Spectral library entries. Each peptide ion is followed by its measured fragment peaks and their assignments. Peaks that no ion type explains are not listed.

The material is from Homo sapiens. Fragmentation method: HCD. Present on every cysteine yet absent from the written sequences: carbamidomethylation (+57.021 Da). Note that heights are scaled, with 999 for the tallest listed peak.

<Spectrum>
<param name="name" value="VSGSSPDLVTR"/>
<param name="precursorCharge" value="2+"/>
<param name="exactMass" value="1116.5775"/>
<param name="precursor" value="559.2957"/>
<masses>159.11 169.10 187.11 214.08 226.12 229.12 232.09 276.17 313.15 375.24 400.18 488.32 603.35 700.40 787.44 874.47 931.49 1018.52</masses>
<heights>420 35 515 67 182 32 35 132 65 60 116 209 35 999 351 132 695 362</heights>
<ion>"a2" "b2-H2O" "b2" "internal SGS-H2O" "b3-H2O" "internal DL" "internal SGS" "y2" "b4-H2O" "y3" "b5-H2O" "y4" "y5" "y6" "y7" "y8" "y9" "y10"</ion>
</Spectrum>
Match confidence: firm

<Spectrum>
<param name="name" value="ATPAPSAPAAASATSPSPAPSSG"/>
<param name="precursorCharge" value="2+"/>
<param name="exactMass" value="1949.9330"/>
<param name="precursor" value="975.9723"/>
<masses>157.10 169.10 185.09 238.12 250.10 252.13 256.13 270.14 329.14 341.18 347.16 353.18 424.22 440.22 495.26 515.25 578.29 596.30 602.28 681.32 699.33 786.36 906.47 1045.48 1234.60 1252.62 1355.65 1436.71 1604.79</masses>
<heights>79 100 232 44 47 52 53 51 67 77 999 143 67 49 48 432 145 116 43 43 350 139 59 70 56 62 120 43 84</heights>
<ion>"internal PS-CO" "internal PA" "internal PS" "internal APS-H2O" "y3" "b3-H2O" "internal APS" "b3" "y4-H2O" "b4" "y4" "internal PAPS" "internal PAPSA" "internal PAPSS" "internal PSAPAA" "y6" "b7-H2O" "b7" "y7" "y8-H2O" "y8" "y9" "b11" "y12" "b15-H2O" "b15" "y16" "b17" "b19"</ion>
</Spectrum>
Match confidence: firm

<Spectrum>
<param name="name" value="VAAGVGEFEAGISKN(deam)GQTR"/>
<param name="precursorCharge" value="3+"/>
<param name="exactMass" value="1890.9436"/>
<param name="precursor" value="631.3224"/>
<masses>143.12 171.11 175.12 242.15 461.25 576.28 654.83 719.36 747.86 791.40 825.91 826.41 861.43 896.95 961.50 1032.55</masses>
<heights>395 513 238 250 294 267 217 593 999 298 334 375 505 233 243 200</heights>
<ion>"a2" "b2" "y1" "b3" "y4" "y5" "y12²⁺" "y13²⁺" "y14²⁺" "y7" "y16²⁺" "y16²⁺ iso1" "y17²⁺" "y18²⁺" "y9" "y10"</ion>
</Spectrum>
Match confidence: firm